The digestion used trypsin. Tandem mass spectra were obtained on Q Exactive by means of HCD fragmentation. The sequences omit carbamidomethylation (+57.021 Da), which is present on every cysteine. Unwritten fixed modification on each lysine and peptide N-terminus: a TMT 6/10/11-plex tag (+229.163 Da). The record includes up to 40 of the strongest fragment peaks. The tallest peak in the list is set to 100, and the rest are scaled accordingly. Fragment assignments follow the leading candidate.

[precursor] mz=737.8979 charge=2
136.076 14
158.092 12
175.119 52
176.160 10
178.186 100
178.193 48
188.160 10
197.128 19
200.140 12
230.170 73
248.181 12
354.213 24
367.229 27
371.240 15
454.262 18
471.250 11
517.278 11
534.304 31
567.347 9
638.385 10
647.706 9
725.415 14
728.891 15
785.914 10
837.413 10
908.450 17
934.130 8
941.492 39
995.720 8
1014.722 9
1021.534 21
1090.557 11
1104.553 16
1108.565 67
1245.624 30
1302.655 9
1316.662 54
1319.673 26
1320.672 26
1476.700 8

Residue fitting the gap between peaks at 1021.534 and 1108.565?
Difference 87.031, in line with serine (S) (residue mass 87.032).

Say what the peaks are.
whole tag 230.170
y10 1108.565
y1 175.119
b7 941.492
y4 534.304
b1 367.229
y3-NH3 354.213
y9 1021.534
internal PV 197.128
b2 454.262
y8 908.450
b8 1104.553
parent-H2O++ 728.891
y3 371.240
b5 725.415
imm(Y) 136.076
y1-NH3 158.092
y10-H2O 1090.557
y4-NH3 517.278
b7++ 471.250
b4 638.385
y7 837.413
b3 567.347

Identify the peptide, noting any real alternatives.
HSLASSEYPVR
Confidence: 99%

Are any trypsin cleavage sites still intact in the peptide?
None.

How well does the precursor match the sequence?
The m/z should be 737.8962 in theory, so the error is +2.3 ppm.